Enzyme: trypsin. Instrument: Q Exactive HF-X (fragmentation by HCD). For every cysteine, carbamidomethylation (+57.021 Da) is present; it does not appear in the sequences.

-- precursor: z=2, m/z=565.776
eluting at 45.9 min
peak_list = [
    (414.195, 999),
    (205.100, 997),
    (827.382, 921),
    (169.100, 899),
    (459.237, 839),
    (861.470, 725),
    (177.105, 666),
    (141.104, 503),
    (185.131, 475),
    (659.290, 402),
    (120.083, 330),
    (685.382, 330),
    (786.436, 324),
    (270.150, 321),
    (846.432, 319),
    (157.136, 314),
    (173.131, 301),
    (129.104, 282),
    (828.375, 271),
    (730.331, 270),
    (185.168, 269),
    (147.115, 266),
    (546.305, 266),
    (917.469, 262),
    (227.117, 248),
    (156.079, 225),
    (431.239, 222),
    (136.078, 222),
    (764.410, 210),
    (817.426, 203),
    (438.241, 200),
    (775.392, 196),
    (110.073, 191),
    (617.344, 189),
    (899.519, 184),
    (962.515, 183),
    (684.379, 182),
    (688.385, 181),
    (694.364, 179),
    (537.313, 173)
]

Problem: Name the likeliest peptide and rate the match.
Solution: GFVPASMVDAH - high

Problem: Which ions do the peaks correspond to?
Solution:
* 156.079 = y1+ +H
* 227.117 = y2+ +A
* 659.290 = y6+
* 730.331 = y7+ +A
* 827.382 = y8+ +P
* 414.195 = y8++
* 205.100 = b2+ +GF
* 177.105 = a2+
* 110.073 = imm(H)
* 120.083 = imm(F)

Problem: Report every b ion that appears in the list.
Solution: b2.

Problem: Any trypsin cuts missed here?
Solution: None present.

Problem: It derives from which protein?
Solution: 30S ribosomal protein S1 (rpsA, A0AAW8R894, Carnobacterium divergens), residues 143 to 153 (not unique: other genes encoding it, 2).